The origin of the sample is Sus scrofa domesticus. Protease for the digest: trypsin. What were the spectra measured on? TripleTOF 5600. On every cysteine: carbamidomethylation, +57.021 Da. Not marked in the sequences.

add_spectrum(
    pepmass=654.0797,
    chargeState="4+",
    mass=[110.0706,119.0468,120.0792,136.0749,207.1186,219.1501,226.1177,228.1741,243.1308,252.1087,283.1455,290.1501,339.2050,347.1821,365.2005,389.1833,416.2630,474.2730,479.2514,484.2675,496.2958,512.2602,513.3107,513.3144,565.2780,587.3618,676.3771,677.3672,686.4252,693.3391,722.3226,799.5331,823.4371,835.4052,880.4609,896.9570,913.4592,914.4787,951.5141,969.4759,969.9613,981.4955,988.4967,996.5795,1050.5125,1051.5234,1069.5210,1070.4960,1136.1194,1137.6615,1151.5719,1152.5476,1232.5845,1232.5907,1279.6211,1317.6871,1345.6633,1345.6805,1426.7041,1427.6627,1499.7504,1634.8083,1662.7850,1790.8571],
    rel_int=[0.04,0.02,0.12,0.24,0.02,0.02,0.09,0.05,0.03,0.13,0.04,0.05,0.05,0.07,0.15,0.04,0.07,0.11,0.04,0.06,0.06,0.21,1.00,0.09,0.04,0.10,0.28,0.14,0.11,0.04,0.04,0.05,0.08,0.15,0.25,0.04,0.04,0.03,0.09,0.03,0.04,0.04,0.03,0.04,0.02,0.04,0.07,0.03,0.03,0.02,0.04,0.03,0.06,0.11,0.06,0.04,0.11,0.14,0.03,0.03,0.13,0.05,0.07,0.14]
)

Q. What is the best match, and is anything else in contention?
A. HNLFPPEPHYIPGYAGFYPQLR
Confidence: near certain

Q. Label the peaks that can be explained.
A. 676.38 [y5] | 880.46 [y7] | 136.07 [imm. Y] | 512.26 [b4] | 835.41 [b7] | 1790.86 [b16] | 1499.75 [b13] | 252.11 [b2] | 120.08 [imm. F] | 1345.66 [b11] | 226.12 [internal-PQ] | 951.51 [y8] | 513.31 [y4] | 823.44 [y6] | 1069.52 [b9] | 347.18 [b3-H2O] | 1662.79 [b14] | 416.26 [y3] | 496.30 [y4-NH3] | 484.27 [a4] | 1232.58 [b10] | 339.21 [internal-PQL] | 1634.81 [a14] | 110.07 [imm. H] | 389.18 [internal-YPQ] | 1051.52 [y18++] | 969.48 [b17++]

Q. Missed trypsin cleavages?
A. Count: 0.

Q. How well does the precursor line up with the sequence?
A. The theoretical value, m/z 654.0814, yields a relative error of -2.6 ppm.

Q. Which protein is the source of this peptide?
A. Ciliary microtubule inner protein 2A-C-like domain-containing protein (A0A8D0M0Z0), residues 7 to 28 (other genes whose proteins hold it: 3).